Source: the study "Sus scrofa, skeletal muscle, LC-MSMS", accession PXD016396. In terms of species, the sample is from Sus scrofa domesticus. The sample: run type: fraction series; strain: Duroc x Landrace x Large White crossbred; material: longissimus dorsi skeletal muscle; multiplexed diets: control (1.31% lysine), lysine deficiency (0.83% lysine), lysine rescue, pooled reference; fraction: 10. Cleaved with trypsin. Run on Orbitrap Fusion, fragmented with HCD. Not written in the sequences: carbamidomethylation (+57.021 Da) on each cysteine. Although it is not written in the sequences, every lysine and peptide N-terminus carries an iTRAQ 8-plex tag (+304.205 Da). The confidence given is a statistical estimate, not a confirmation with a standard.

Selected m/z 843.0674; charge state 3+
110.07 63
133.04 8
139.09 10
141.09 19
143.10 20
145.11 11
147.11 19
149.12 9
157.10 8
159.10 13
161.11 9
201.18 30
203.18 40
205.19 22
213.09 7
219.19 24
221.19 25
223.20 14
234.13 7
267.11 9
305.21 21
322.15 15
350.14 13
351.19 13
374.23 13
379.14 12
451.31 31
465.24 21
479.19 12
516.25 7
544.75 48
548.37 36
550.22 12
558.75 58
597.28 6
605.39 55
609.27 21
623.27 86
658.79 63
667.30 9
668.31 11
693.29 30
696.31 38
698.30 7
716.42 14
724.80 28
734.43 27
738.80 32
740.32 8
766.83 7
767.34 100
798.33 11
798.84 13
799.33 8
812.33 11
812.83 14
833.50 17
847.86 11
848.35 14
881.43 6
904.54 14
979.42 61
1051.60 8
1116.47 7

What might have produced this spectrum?
- CCAAPDHEACFAVEGPK - very strong

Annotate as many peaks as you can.
110.07: imm(H)
133.04: imm(C(cam))
213.09: internal PD
267.11: internal HE
350.14: internal PDH
379.14: internal ACF
451.31: y1
465.24: b1
479.19: internal PDHE
548.37: y2
550.22: internal PDHEA
558.75: b7++
597.28: a2
605.39: y3
623.27: b8++
658.79: b9++
668.31: a3
696.31: b3
716.42: y4-H2O
734.43: y4
738.80: b10++
767.34: b4
812.33: b11++
812.83: b11++ isotope
833.50: y5
847.86: b12++
848.35: b12++ isotope
904.54: y6
979.42: b6
1051.60: y7
1116.47: b7

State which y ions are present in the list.
y1, y2, y3, y4, y5, y6 and y7.

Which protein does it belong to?
Albumin (ALB, P08835), residues 581 to 597 (other genes whose proteins hold it: 19).